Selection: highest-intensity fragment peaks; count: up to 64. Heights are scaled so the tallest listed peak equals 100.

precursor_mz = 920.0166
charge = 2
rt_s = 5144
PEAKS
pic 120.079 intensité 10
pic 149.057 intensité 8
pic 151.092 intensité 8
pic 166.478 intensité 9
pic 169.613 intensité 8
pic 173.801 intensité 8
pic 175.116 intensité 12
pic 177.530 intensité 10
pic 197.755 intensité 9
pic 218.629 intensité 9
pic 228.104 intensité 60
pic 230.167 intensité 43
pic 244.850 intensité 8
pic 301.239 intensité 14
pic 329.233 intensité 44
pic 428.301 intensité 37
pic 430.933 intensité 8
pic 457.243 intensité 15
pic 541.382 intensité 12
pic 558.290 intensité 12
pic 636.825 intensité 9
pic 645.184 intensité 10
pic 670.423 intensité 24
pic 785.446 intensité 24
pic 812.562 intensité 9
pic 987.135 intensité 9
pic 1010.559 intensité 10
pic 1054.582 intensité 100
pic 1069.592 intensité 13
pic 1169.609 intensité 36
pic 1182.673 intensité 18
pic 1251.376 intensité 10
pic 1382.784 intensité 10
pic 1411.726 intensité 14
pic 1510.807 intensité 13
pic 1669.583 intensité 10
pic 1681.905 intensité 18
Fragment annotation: 175.116 y1, 230.167 cleaved tag, 301.239 a1, 329.233 b1, 428.301 b2, 457.243 y5, 541.382 b3, 558.290 y6, 670.423 b4, 785.446 b5, 1054.582 y11, 1069.592 b8, 1169.609 y12, 1182.673 b9, 1382.784 b11, 1411.726 y14, 1510.807 y15
Matches:
  (tmt)-VVLEDGNLLVTPGAGR (0.99)
Modifications: a TMT 6/10/11-plex tag on the N-terminus | Theoretical neutral mass: 1838.0465 Da | Precursor error: -15.1 ppm | Explained intensity: 65% | Protein match: Dihydropyrimidinase-related protein 4 (Dpysl4, O35098) | Position in protein: 452-467

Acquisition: Material from Mus musculus was analysed. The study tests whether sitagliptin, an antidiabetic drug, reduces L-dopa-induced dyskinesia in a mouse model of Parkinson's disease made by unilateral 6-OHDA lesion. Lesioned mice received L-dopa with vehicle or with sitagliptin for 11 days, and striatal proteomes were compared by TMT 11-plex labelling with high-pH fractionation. Digestion: trypsin. For these measurements the instrument was Orbitrap Exploris 240 and fragmentation was done by HCD.